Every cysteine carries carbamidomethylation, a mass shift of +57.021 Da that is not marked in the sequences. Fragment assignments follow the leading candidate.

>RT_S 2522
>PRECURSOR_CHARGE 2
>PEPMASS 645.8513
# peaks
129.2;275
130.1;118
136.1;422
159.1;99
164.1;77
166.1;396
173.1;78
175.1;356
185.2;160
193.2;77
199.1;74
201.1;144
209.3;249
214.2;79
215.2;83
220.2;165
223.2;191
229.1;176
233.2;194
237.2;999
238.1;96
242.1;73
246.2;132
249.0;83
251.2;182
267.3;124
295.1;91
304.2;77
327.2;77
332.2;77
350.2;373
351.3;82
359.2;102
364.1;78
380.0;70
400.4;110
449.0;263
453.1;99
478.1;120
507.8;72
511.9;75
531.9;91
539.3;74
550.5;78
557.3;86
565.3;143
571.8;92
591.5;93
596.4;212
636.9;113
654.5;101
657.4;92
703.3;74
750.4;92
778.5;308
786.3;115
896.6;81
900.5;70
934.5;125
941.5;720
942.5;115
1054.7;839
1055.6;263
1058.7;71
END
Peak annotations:
175.1	y1+ +R
778.5	y7+
941.5	y8+ +Y
1054.7	y9+ +L
596.4	y10++ +H
237.2	b2+ +VH
350.2	b3+ +L
332.2	b3-H2O+
209.3	a2+
636.9	precursor-H2O++
136.1	immonium Y
351.3	b3+ iso1
942.5	y8+ iso1
1055.6	y9+ iso1
Suggested sequence: VHLYGGYNVIR
Conf.: 99%
Molecular formula: C60H91N17O15; Mass error: -0.0 ppm; Share of listed intensity explained: 47%; Backbone bonds with an ion: 5 of 10; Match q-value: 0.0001; Stretches of unproven order: G5-I10

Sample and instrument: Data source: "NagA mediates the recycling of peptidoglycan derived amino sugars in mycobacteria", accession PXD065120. Species of origin: Mycolicibacterium smegmatis. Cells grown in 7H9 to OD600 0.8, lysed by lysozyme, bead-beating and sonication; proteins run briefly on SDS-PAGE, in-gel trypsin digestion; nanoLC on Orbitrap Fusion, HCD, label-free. Recorded for this sample: material: whole cells; medium: Middlebrook 7H9; time: mid-exponential phase (OD600 0.8); genotype: wild type. Peptides were generated by digestion with trypsin. These spectra were measured on Orbitrap Fusion. Fragment m/z values are accurate only to about 0.5.